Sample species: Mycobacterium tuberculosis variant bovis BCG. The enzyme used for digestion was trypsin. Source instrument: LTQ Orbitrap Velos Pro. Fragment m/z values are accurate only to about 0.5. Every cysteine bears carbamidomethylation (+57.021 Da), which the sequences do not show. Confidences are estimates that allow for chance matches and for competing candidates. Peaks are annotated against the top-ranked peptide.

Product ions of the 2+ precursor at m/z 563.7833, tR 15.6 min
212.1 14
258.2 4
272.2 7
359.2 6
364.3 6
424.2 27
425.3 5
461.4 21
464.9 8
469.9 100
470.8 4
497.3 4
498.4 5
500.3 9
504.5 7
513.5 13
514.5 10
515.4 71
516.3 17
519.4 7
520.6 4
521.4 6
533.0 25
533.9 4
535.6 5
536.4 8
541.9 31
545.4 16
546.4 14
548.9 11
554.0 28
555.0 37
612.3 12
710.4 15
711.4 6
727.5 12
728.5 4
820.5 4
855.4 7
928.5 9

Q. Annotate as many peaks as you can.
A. 272.2 -> y2 | 515.4 -> y4 | 727.5 -> y6 | 364.3 -> y6^2 | 469.9 -> y8^2 | 513.5 -> y9^2 | 612.3 -> b6 | 855.4 -> b8 | 498.4 -> y4-NH3 | 710.4 -> y6-NH3 | 258.2 -> a3 | 555.0 -> parent-H2O^2 | 516.3 -> y4 13C | 711.4 -> y6-NH3 13C | 728.5 -> y6 13C

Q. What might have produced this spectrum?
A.
#1 TSPNPDSRPR (prob. 99%)

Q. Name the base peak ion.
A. m/z 469.9 is due to y8^2, that is, the last 8 residues (PNPDSRPR), charge 2+.

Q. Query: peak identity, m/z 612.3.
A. It is b6 at m/z 612.3: the first 6 residues (TSPNPD), charge 1+.